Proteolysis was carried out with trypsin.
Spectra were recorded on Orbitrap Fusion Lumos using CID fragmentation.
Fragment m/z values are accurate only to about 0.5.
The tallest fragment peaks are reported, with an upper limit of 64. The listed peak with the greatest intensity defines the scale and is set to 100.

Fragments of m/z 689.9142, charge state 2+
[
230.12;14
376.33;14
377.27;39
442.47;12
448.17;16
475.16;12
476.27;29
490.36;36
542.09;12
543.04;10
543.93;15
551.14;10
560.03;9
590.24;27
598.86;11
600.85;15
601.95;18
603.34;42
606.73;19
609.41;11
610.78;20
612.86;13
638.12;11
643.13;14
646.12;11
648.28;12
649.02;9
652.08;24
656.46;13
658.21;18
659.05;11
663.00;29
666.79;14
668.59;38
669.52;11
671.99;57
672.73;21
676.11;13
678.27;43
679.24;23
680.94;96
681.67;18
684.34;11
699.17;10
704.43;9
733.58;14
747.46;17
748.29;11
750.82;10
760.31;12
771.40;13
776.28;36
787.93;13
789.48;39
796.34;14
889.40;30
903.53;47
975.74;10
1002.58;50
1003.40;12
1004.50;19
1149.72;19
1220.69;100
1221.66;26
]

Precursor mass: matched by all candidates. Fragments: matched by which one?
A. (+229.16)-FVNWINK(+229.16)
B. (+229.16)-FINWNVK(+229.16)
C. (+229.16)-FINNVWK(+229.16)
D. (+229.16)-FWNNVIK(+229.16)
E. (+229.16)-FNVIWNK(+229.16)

Candidate A, (+229.16)-FVNWINK(+229.16). b and y ions with a match: 11 for A, 7 for B, 6 for C, 4 for D and 9 for E.

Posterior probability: 0.99
Fragment annotation: 376.33 (y(1)) | 377.27 (b(1)) | 476.27 (b(2)) | 490.36 (y(2)) | 590.24 (b(3)) | 603.34 (y(3)) | 680.94 (prec-H2O++) | 776.28 (b(4)) | 789.48 (y(4)) | 889.40 (b(5)) | 903.53 (y(5)) | 1002.58 (y(6)) | 1003.40 (y(6) 13C)